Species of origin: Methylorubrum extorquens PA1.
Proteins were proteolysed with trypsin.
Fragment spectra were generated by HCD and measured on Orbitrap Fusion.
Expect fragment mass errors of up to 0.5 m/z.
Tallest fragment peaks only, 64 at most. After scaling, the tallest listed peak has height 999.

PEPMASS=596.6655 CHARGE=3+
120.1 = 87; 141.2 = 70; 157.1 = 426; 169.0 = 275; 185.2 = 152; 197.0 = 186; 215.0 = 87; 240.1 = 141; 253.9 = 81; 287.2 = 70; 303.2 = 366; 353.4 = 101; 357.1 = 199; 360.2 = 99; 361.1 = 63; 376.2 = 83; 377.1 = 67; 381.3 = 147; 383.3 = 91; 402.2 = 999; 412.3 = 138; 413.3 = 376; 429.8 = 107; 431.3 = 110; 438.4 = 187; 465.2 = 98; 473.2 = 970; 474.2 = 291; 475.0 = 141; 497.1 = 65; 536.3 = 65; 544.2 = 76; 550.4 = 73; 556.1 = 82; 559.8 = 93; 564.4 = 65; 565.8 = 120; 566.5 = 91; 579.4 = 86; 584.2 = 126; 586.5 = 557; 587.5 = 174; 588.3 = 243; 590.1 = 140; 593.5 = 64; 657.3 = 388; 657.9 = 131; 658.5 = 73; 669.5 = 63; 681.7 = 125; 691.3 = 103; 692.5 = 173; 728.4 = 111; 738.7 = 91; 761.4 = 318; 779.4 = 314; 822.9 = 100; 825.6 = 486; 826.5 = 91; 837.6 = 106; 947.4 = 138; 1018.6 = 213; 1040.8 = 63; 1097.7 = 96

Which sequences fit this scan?
#1 AIPVYFGGASPAALAVAGR | confident

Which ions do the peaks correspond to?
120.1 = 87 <F immonium>; 141.2 = 70 <n/a>; 157.1 = 426 <a2 or y1-H2O>; 169.0 = 275 <n/a>; 185.2 = 152 <b2>; 197.0 = 186 <n/a>; 215.0 = 87 <n/a>; 240.1 = 141 <n/a>; 253.9 = 81 <n/a>; 287.2 = 70 <n/a>; 303.2 = 366 <y3>; 353.4 = 101 <n/a>; 357.1 = 199 <n/a>; 360.2 = 99 <n/a>; 361.1 = 63 <n/a>; 376.2 = 83 <n/a>; 377.1 = 67 <n/a>; 381.3 = 147 <b4>; 383.3 = 91 <n/a>; 402.2 = 999 <y4>; 412.3 = 138 <n/a>; 413.3 = 376 <y9^2+>; 429.8 = 107 <b9-H2O^2+>; 431.3 = 110 <n/a>; 438.4 = 187 <n/a>; 465.2 = 98 <n/a>; 473.2 = 970 <y5>; 474.2 = 291 <y5 isotope>; 475.0 = 141 <n/a>; 497.1 = 65 <n/a>; 536.3 = 65 <n/a>; 544.2 = 76 <b5>; 550.4 = 73 <n/a>; 556.1 = 82 <n/a>; 559.8 = 93 <n/a>; 564.4 = 65 <n/a>; 565.8 = 120 <n/a>; 566.5 = 91 <b12^2+>; 579.4 = 86 <n/a>; 584.2 = 126 <n/a>; 586.5 = 557 <y6>; 587.5 = 174 <y6 isotope>; 588.3 = 243 <n/a>; 590.1 = 140 <n/a>; 593.5 = 64 <n/a>; 657.3 = 388 <y7>; 657.9 = 131 <n/a>; 658.5 = 73 <b14^2+>; 669.5 = 63 <n/a>; 681.7 = 125 <n/a>; 691.3 = 103 <b6>; 692.5 = 173 <n/a>; 728.4 = 111 <y8>; 738.7 = 91 <n/a>; 761.4 = 318 <n/a>; 779.4 = 314 <b17^2+>; 822.9 = 100 <n/a>; 825.6 = 486 <y9>; 826.5 = 91 <y9 isotope>; 837.6 = 106 <n/a>; 947.4 = 138 <n/a>; 1018.6 = 213 <n/a>; 1040.8 = 63 <y12>; 1097.7 = 96 <y13>

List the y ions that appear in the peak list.
y3, y4, y5, y6, y7, y8, y9, y12 and y13.

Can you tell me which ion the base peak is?
The peak at m/z 402.2 belongs to y4, i.e. the last 4 residues (VAGR), charge 1+.

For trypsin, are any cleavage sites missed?
No missed sites.

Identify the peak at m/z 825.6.
mz=825.6; ion=y9; description=the last 9 residues (PAALAVAGR), charge 1+